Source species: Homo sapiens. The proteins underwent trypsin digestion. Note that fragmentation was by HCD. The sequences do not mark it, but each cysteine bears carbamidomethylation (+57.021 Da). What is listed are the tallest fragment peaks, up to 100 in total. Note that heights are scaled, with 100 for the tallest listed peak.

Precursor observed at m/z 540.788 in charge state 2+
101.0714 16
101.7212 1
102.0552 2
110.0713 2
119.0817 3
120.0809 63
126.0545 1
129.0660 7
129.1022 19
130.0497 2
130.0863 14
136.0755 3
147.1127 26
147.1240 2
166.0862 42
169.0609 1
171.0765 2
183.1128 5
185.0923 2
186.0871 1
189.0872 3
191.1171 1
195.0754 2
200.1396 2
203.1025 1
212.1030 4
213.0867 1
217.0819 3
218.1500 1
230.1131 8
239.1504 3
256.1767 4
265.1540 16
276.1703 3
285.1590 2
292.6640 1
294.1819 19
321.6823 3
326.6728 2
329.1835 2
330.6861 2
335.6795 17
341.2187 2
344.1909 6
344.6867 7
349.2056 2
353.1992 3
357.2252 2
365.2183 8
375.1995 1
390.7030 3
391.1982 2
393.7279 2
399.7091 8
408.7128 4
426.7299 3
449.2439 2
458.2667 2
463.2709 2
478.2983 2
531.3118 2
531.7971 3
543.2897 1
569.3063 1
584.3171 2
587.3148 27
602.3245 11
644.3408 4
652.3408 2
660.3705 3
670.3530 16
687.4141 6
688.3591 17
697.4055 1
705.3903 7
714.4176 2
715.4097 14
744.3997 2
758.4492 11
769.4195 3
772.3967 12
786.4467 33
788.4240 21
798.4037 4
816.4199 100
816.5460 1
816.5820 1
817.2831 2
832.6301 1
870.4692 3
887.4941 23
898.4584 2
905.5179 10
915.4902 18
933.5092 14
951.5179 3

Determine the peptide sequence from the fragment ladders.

The 2+ precursor at m/z 540.788 corresponds to a neutral mass of 1079.561 Da.

Start at 1.007 (a proton) and follow the b series from the N-terminus:
b2 256.1767: +255.1694 = a mass that would fit R + V
b3 357.2252: +101.0485 = T
b4 458.2667: +101.0415 = T
b5 587.3148: +129.0481 = E
b6 688.3591: +101.0443 = T
b7 816.4199: +128.0608 = Q
b8 915.4902: +99.0703 = V
Step from the final b ion to the whole peptide (MH+ - H2O): 147.07 = F

Together the steps give {255.1694}TTETQVF, with each open stretch written as its mass.

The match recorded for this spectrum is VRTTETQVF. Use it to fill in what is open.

- VR: calculated 255.170, observed 255.1694
Total: 1079.561 Da calculated, 1079.561 Da from the precursor.

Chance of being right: 99%
Annotation:
y1: 166.0862
y2: 265.1540
b2: 256.1767
b3: 357.2252
b4: 458.2667
b5: 587.3148
b6: 688.3591
b6^2+: 344.6867
b7: 816.4199
b7^2+: 408.7128
b8: 915.4902
y3-H2O: 375.1995
b2-NH3: 239.1504
b5-H2O: 569.3063
b5-H2O^2+: 285.1590
b6-H2O: 670.3530
b6-H2O^2+: 335.6795
b7-H2O: 798.4037
b7-H2O^2+: 399.7091
b8-NH3: 898.4584
b8-H2O^2+: 449.2439
a6: 660.3705
a7: 788.4240
a8: 887.4941
internal TT-H2O: 185.0923
internal TT: 203.1025
internal TQ-H2O: 212.1030
internal TQ: 230.1131
internal TQV: 329.1835
imm Q: 101.0714
imm E: 102.0552
imm F: 120.0809